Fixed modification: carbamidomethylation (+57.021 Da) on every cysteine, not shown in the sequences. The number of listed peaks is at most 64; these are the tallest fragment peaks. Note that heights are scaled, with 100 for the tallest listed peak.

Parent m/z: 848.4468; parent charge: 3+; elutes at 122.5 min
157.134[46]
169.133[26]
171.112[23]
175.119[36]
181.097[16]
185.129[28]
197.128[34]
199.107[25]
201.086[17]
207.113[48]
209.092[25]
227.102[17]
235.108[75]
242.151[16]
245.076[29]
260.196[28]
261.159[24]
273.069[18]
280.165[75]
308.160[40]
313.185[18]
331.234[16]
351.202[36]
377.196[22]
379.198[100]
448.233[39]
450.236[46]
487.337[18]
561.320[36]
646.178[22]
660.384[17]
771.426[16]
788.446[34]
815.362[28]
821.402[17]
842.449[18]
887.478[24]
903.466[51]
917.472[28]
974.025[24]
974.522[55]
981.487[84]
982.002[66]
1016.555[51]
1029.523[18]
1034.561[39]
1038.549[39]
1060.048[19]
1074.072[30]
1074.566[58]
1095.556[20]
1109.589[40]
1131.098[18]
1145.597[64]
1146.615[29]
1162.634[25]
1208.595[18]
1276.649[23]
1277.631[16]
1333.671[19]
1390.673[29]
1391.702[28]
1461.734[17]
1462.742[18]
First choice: EPVAAEIDDELAKKFGAEDLAALK
Confidence: 90%
Modifications: none
Intensity explained: 37%
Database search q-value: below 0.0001
Taxon: Ruegeria pomeroyi
Observed mass: 2542.319 Da
Peak annotations:
199.107 → a2+
209.092 → b2-H2O+
227.102 → b2+
242.151 → internal VAA
260.196 → y2+
308.160 → b3-H2O+
331.234 → y3+
379.198 → b4-H2O+
450.236 → b5-H2O+
842.449 → precursor-H2O+++
887.478 → y9+
917.472 → y17++
974.025 → y18++
974.522 → y18++ M+1
1016.555 → y10-H2O+
1029.523 → y19-H2O++
1034.561 → y10+
1038.549 → y19++
1074.072 → y20++
1074.566 → y20++ M+1
1109.589 → y21++
1162.634 → y11+
Looks chimeric with: YAAGGMELDQVIAAMR, charge 2, m/z 848.41; its peaks: y1+ 175.119, b2+ 235.108, y3+ 377.196, y4+ 448.233, y5+ 561.320, y6+ 660.384, y7+ 788.446, y8+ 903.466, y10+ 1145.597, b14+ 1390.673

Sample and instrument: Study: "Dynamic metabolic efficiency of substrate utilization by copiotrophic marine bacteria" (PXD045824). Organisms in this study: Alteromonas macleodii and Ruegeria pomeroyi DSS-3. Experimental condition: strain: DSS-3; material: cells; medium: acetate. Digestion protease: trypsin. The mass spectrometer was Orbitrap Fusion.